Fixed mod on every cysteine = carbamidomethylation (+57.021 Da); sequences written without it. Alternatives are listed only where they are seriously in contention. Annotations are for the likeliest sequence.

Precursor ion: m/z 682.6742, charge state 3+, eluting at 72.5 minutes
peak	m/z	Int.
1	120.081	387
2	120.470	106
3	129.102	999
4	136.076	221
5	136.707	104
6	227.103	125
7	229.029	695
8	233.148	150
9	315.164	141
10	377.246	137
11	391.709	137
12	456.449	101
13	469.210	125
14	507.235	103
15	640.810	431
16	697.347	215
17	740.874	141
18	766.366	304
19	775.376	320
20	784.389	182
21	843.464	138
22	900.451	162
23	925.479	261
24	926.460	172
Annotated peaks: {"b11^2+": 640.810, "imm(F)": 120.081, "b14-18^2+": 775.376, "b8": 925.479, "imm(Y)": 136.076, "b12^2+": 697.347, "b14^2+": 784.389, "y2": 233.148, "b3": 315.164, "b13^2+": 740.874, "internal-PE": 227.103}
Best candidate: KGETKAFYPEEISSM[Oxidation]VLT
Estimated confidence: 0.90
Calculated mass: 2045.0027 Da | Mass error: -0.9 ppm | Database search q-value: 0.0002 | Species: Homo sapiens | Neutral mass: 2045.001 Da | Residues whose order the peaks leave open: K1-E3, T4-Y8, P9-E11, M15-V16, L17-T18

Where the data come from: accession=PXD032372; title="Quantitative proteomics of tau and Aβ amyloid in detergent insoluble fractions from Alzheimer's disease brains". Source organism: Homo sapiens. Experimental condition: material: frontal cortex; clinical group: Alzheimer's disease. The peptides result from digestion with Lys-N. The instrument was Orbitrap Eclipse, and the fragmentation method was HCD.